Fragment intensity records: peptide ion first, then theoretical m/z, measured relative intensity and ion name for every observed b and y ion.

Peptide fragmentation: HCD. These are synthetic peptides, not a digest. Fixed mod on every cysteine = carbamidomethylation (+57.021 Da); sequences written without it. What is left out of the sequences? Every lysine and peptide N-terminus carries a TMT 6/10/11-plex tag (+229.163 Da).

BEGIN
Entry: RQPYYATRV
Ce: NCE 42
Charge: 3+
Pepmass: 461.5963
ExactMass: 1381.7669
(118.086,8.3) y(1)
(193.639,86.1) b(1)++
(257.669,36.1) b(2)++
(274.187,13.9) y(2)
(306.195,13.9) b(3)++
(375.235,22.2) y(3)
(386.271,100.0) b(1)
(387.727,63.9) b(4)++
(446.272,77.8) y(4)
(469.258,61.1) b(5)++
(504.777,41.7) b(6)++
(514.330,2.8) b(2)
(555.301,22.2) b(7)++
(609.336,100.0) y(5)
(772.399,33.3) y(6)
(774.446,11.1) b(4)
(869.452,27.8) y(7)
(937.509,5.6) b(5)
(997.510,5.6) y(8)
(1008.546,2.8) b(6)
END

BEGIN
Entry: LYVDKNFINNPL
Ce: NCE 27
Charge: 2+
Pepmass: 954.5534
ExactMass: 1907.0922
(229.155,18.0) y(2)
(343.198,5.0) y(3)
(343.254,8.0) b(1)
(457.241,3.0) y(4)
(506.318,5.0) b(2)
(596.361,2.0) b(6)++
(605.386,5.0) b(3)
(669.895,10.0) b(7)++
(717.393,1.0) y(6)
(720.413,18.0) b(4)
(726.437,20.0) b(8)++
(783.458,25.0) b(9)++
(840.480,100.0) b(10)++
(889.006,9.0) b(11)++
(1077.671,1.0) b(5)
(1188.694,7.0) y(8)
(1191.714,2.0) b(6)
(1303.721,2.0) y(9)
(1338.782,3.0) b(7)
(1402.789,1.0) y(10)
(1451.866,4.0) b(8)
(1565.909,4.0) b(9)
(1679.952,2.0) b(10)
END

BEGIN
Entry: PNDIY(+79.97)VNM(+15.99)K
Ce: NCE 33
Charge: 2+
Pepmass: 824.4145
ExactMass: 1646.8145
(376.276,26.0) y(1)
(441.266,15.0) b(2)
(523.311,8.0) y(2)
(556.293,100.0) b(3)
(637.354,9.0) y(3)
(669.377,20.0) b(4)
(736.422,4.0) y(4)
(912.407,11.0) b(5)
(979.452,6.0) y(5)
(1011.475,12.0) b(6)
(1092.536,14.0) y(6)
(1125.518,11.0) b(7)
(1207.563,4.0) y(7)
(1272.553,3.0) b(8)
END